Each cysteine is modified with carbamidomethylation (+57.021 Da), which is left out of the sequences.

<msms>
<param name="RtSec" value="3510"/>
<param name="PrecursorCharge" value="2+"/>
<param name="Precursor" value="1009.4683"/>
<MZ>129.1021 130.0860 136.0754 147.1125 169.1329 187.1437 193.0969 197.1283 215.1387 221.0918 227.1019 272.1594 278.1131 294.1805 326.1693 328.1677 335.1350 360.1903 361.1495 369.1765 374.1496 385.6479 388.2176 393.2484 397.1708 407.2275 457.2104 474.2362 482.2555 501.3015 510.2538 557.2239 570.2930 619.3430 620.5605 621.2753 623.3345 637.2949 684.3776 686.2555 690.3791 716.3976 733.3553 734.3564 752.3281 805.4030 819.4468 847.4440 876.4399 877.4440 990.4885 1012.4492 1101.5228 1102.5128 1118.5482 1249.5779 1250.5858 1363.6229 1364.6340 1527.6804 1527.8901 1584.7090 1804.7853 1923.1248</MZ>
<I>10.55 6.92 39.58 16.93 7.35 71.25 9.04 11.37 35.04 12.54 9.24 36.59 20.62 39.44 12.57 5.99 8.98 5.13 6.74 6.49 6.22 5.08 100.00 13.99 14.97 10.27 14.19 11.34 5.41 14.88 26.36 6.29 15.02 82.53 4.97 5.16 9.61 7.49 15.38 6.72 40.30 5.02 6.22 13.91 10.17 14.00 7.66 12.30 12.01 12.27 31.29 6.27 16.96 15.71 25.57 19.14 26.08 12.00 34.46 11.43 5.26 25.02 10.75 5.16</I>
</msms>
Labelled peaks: y1 +K 147.1125 | y2 +F 294.1805 | y3 +V 393.2484 | y5 +PE 619.3430 | y6 +A 690.3791 | y7 +D 805.4030 | y8 +A 876.4399 | y9 +N 990.4885 | y10 +Q 1118.5482 | y11 +M 1249.5779 | y12 +N 1363.6229 | b2 +TI 215.1387 | b3 +G 272.1594 | y1-H2O 129.1021 | y1-NH3 130.0860 | y10-NH3 1101.5228 | b2-H2O 197.1283 | b5-H2O 474.2362 | b6-H2O 637.2949 | b7-NH3 752.3281 | a2 187.1437 | int GY-CO 193.0969 | int GY 221.0918 | int PE 227.1019 | int YN 278.1131 | int PEV 326.1693 | int GYN 335.1350 | int NMQ 374.1496 | immonium Y 136.0754 | y8 M+1 877.4440 | y11 M+1 1250.5858
Assignment: TIGYGYNMQNADAPEVFK (0.99)
Mods: none
Chemical formula: C90H132N22O29S
Theoretical neutral mass: 2016.9251 Da
Precursor error: -1.5 ppm
Share of listed intensity explained: 61%
Bond coverage: 13 of 17
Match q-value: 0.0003
Protein match: Uncharacterized protein LOC116305247 (LOC116305247, A0A6P8IUJ8)
Location: 48-65
Precursor neutral mass: 2016.922 Da
Residues whose order the peaks leave open: T1-I2, Y4-Y6, P14-E15

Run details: The sample was sourced from Actinia fragacea. The sample: material: nematocysts; extract: SDT buffer protein extract, trypsin digest. The digesting enzyme was trypsin. Data acquired on Q Exactive HF.